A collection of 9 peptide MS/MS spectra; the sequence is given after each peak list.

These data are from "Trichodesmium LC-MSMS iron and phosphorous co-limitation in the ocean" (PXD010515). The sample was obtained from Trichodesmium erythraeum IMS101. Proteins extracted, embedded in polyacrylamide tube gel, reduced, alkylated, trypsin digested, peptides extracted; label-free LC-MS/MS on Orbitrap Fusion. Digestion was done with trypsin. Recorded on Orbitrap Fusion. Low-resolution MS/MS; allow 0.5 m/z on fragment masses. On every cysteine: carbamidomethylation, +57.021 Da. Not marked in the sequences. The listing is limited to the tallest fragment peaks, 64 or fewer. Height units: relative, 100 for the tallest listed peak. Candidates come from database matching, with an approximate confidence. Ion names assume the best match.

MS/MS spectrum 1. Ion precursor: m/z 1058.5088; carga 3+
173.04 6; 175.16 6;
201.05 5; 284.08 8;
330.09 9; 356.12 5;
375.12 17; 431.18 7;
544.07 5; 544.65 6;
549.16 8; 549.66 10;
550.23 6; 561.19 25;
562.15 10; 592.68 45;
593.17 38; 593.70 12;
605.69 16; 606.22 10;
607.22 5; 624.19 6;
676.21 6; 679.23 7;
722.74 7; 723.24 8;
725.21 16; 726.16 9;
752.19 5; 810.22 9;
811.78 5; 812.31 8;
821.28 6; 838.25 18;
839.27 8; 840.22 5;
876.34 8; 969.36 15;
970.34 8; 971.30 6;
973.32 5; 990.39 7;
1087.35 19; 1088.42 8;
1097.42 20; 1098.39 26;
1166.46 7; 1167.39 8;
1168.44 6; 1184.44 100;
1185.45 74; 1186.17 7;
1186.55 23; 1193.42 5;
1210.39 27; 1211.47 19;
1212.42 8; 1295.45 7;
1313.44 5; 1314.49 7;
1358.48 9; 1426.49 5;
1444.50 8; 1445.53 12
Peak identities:
| m/z | ion |
|---|---|
| 175.16 | y1 |
| 375.12 | y3 |
| 549.66 | b9²⁺ |
| 561.19 | y5 |
| 562.15 | y5 13C |
| 592.68 | y11²⁺ |
| 605.69 | b10²⁺ |
| 676.21 | y6 |
| 679.23 | b11²⁺ |
| 725.21 | b6 |
| 726.16 | b6 13C |
| 810.22 | a7 |
| 838.25 | b7 |
| 839.27 | b7 13C |
| 876.34 | y8 |
| 969.36 | b8 |
| 970.34 | b8 13C |
| 990.39 | y9 |
| 1087.35 | y10 |
| 1088.42 | y10 13C |
| 1097.42 | b9 |
| 1166.46 | y11-H2O |
| 1167.39 | y11-NH3 |
| 1184.44 | y11 |
| 1185.45 | y11 13C |
| 1210.39 | b10 |
| 1211.47 | b10 13C |
| 1295.45 | y12-H2O |
| 1313.44 | y12 |
| 1444.50 | y13 or b12 |
Top candidate: DMVQNHLMQLFSLTAMEPPNSLDADSIR
Reliability: very strong

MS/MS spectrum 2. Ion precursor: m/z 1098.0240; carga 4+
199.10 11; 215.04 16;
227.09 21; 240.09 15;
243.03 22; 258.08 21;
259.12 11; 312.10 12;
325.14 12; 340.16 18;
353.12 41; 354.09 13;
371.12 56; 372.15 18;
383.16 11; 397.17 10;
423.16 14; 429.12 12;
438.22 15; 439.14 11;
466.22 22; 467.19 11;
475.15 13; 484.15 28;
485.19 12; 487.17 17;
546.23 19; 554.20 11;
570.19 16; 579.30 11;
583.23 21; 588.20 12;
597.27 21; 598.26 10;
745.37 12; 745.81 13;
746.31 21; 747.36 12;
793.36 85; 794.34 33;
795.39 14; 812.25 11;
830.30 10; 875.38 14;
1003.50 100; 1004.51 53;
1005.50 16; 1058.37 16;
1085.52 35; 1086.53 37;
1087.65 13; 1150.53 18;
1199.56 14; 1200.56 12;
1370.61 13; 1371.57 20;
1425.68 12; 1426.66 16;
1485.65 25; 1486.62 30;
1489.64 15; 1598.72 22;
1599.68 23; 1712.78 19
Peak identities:
| m/z | ion |
|---|---|
| 215.04 | a2 |
| 243.03 | b2 |
| 312.10 | y2 |
| 383.16 | y3 |
| 397.17 | y7²⁺ |
| 554.20 | b5-H2O |
| 583.23 | y5 |
| 745.37 | y13²⁺ |
| 793.36 | y7 |
| 794.34 | y7 13C |
| 812.25 | b7-H2O |
| 830.30 | b7 |
| 1003.50 | y9 |
| 1004.51 | y9 13C |
| 1058.37 | b9 |
| 1150.53 | y10 |
| 1489.64 | y13 |
Top candidate: ELLSEEELDAVGAGDQGLM(ox)FGFACNETPELM(ox)PLPISLAHR
Reliability: strong

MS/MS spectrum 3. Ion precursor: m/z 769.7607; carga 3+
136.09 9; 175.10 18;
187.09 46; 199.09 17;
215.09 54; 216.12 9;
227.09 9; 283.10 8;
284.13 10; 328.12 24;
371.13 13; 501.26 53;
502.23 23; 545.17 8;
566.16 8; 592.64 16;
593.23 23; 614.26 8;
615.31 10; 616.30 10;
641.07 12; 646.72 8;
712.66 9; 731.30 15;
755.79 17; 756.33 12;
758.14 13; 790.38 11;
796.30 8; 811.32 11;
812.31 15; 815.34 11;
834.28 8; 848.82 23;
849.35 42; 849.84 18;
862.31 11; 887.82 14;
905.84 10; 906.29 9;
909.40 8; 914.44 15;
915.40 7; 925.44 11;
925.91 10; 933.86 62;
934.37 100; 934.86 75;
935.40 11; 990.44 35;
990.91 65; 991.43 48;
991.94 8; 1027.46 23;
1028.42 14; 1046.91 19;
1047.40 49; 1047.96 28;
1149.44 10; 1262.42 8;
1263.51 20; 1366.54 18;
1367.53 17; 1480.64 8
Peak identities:
| m/z | ion |
|---|---|
| 175.10 | y1 |
| 187.09 | a2 |
| 215.09 | b2 |
| 328.12 | b3 |
| 501.26 | y4 |
| 502.23 | y4 13C |
| 592.64 | y10²⁺ |
| 616.30 | y5 |
| 755.79 | y13²⁺ |
| 790.38 | b15²⁺ |
| 811.32 | y14-H2O²⁺ |
| 849.35 | y15²⁺ |
| 905.84 | y16²⁺ |
| 934.37 | y17²⁺ |
| 990.91 | y18²⁺ |
| 1047.40 | y19²⁺ |
Top candidate: TLLIGLGENPDREGLLDTPKR
Reliability: very strong

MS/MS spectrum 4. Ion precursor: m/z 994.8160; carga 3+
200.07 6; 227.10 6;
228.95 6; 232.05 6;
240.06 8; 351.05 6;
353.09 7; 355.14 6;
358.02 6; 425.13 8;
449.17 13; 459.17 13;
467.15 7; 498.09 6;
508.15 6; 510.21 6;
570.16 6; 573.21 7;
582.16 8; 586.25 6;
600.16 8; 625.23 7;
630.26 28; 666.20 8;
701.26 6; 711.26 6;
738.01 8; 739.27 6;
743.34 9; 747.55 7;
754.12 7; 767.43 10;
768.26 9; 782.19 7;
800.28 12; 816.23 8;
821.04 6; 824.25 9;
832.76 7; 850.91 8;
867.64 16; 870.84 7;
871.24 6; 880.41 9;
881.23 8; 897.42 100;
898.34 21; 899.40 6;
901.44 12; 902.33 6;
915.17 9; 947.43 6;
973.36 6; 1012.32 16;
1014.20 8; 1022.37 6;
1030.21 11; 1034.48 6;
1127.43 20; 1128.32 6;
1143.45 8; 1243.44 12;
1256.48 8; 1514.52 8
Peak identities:
| m/z | ion |
|---|---|
| 200.07 | b2 |
| 232.05 | y2 |
| 449.17 | y10²⁺ |
| 459.17 | y5 |
| 498.09 | b5-NH3 |
| 573.21 | y6 |
| 630.26 | y7 |
| 743.34 | y8 |
| 800.28 | y9 |
| 870.84 | y17²⁺ |
| 880.41 | y10-NH3 |
| 897.42 | y10 |
| 898.34 | y10 13C |
| 1012.32 | y11 |
| 1034.48 | b19-H2O²⁺ |
| 1127.43 | y12 |
| 1128.32 | y12 13C |
| 1243.44 | b12 |
| 1256.48 | y13 |
Top candidate: QAVSESGLNLDELLEQEDDPGLGNGGLGR
Reliability: strong

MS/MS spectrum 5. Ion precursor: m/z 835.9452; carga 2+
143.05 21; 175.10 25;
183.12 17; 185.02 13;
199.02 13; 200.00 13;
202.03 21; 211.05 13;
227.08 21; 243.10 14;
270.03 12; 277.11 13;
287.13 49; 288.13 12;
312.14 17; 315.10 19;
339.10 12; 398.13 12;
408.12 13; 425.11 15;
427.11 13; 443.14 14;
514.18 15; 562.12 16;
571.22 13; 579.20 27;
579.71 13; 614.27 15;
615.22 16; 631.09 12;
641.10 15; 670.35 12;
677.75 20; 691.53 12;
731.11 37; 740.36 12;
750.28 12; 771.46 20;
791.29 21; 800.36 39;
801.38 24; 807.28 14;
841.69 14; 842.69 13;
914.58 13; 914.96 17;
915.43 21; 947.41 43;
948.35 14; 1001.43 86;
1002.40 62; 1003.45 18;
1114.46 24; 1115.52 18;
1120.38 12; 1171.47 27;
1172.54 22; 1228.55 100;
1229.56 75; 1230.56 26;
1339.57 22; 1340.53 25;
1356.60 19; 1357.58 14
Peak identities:
| m/z | ion |
|---|---|
| 175.10 | y1 |
| 202.03 | b3 |
| 270.03 | y2-H2O |
| 287.13 | a4 |
| 288.13 | y2 |
| 315.10 | b4 |
| 425.11 | b5-H2O |
| 443.14 | b5 |
| 614.27 | y5 |
| 670.35 | b8 |
| 740.36 | b9-NH3 |
| 800.36 | y7 |
| 801.38 | y7 13C |
| 1001.43 | y9 |
| 1002.40 | y9 13C |
| 1114.46 | y10 |
| 1115.52 | y10 13C |
| 1171.47 | b13 or y11 |
| 1228.55 | y12 |
| 1229.56 | y12 13C |
| 1339.57 | y13-NH3 |
| 1356.60 | y13 |
| 1357.58 | y13 13C |
Top candidate: SGGIQGGISNGENIVLR
Reliability: very strong

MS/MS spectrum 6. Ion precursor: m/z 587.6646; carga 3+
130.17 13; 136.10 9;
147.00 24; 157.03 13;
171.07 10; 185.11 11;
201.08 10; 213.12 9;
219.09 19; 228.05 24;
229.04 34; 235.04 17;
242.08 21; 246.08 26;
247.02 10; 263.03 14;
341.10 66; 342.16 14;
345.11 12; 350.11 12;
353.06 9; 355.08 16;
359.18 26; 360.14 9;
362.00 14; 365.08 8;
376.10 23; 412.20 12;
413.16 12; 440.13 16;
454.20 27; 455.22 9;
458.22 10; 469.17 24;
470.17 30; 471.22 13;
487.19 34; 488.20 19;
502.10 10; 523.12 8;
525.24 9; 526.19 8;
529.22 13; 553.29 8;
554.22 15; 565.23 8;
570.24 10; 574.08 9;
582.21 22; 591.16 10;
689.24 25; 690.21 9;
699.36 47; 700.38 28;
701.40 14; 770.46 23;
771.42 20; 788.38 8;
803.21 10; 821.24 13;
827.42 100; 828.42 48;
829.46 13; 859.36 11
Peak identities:
| m/z | ion |
|---|---|
| 147.00 | y1 |
| 201.08 | a2 |
| 228.05 | y2-H2O |
| 229.04 | b2 |
| 246.08 | y2 |
| 341.10 | y3-H2O |
| 359.18 | y3 |
| 360.14 | y3 13C |
| 376.10 | b3 |
| 470.17 | y4-NH3 |
| 487.19 | y4 |
| 699.36 | y6 |
| 700.38 | y6 13C |
| 770.46 | y7 |
| 821.24 | b8 |
| 827.42 | y8 |
| 828.42 | y8 13C |
Top candidate: IDFVDSSGLGALVQLVK
Reliability: very strong

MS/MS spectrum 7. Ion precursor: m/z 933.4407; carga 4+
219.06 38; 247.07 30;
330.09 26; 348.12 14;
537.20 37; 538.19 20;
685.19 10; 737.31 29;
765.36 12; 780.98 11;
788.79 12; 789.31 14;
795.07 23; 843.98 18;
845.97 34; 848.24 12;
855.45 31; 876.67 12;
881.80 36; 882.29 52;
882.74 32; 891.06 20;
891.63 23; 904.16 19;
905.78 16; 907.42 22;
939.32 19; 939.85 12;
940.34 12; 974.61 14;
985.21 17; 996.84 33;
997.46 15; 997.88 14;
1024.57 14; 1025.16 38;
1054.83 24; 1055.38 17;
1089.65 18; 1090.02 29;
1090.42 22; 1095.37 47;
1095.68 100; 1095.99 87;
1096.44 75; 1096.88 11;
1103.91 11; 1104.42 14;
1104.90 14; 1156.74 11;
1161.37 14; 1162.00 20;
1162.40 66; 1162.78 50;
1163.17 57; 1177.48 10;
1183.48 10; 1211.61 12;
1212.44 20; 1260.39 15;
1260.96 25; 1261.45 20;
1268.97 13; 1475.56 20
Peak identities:
| m/z | ion |
|---|---|
| 219.06 | a2 |
| 247.07 | b2 |
| 330.09 | b3-H2O or b6²⁺ |
| 348.12 | b3 |
| 537.20 | y4 |
| 855.45 | b8-NH3 |
| 882.29 | y15²⁺ |
| 985.21 | b19²⁺ |
| 996.84 | y17²⁺ |
| 1025.16 | y28³⁺ |
| 1054.83 | y18²⁺ |
| 1095.68 | y30³⁺ |
| 1104.42 | y19²⁺ |
| 1162.00 | y20²⁺ |
| 1162.40 | y32³⁺ |
| 1162.78 | b32³⁺ |
| 1177.48 | y10 |
| 1211.61 | b12 |
| 1212.44 | y21²⁺ |
| 1260.96 | y22²⁺ |
Top candidate: FVTVPDRGPNGAPTDVDDDGENERPFALPDYQAR
Reliability: strong

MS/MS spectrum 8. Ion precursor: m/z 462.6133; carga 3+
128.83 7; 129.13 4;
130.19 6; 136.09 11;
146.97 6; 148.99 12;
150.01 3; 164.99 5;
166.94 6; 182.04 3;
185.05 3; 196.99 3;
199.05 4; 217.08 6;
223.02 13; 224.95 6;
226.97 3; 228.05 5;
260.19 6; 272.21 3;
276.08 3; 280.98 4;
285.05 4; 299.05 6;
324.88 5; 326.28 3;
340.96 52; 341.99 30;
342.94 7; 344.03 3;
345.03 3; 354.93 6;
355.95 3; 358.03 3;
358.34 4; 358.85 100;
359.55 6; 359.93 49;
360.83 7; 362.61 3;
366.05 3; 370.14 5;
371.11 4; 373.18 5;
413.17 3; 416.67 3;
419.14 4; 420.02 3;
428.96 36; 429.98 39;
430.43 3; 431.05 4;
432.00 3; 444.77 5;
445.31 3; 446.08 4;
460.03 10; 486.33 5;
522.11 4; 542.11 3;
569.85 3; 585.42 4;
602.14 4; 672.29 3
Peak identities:
| m/z | ion |
|---|---|
| 146.97 | y1 |
| 260.19 | y2 |
| 373.18 | y3 |
| 486.33 | y4 |
| 585.42 | y5 |
Top candidate: DEVKEISVILLK
Reliability: strong

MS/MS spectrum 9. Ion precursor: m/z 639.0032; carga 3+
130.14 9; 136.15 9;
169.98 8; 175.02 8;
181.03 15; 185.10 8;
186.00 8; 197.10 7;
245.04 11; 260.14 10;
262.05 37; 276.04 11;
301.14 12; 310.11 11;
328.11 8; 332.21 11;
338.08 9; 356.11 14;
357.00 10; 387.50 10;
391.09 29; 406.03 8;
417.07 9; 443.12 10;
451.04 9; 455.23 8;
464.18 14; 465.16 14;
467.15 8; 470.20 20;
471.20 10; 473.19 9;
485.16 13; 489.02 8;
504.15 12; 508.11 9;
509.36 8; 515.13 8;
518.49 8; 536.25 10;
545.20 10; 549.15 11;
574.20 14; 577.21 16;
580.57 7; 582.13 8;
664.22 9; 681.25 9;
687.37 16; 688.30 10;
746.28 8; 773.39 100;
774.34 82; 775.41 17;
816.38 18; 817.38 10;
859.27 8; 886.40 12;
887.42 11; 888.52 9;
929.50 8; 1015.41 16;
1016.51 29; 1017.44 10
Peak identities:
| m/z | ion |
|---|---|
| 328.11 | a3 |
| 332.21 | y3 |
| 338.08 | b3-H2O |
| 356.11 | b3 |
| 574.20 | y5 |
| 687.37 | y6 |
| 816.38 | y7 |
| 817.38 | y7 13C |
| 929.50 | y8 |
| 1016.51 | y9 |
| 1017.44 | y9 13C |
Top candidate: MSHISTGGGASLELLEGKK
Reliability: strong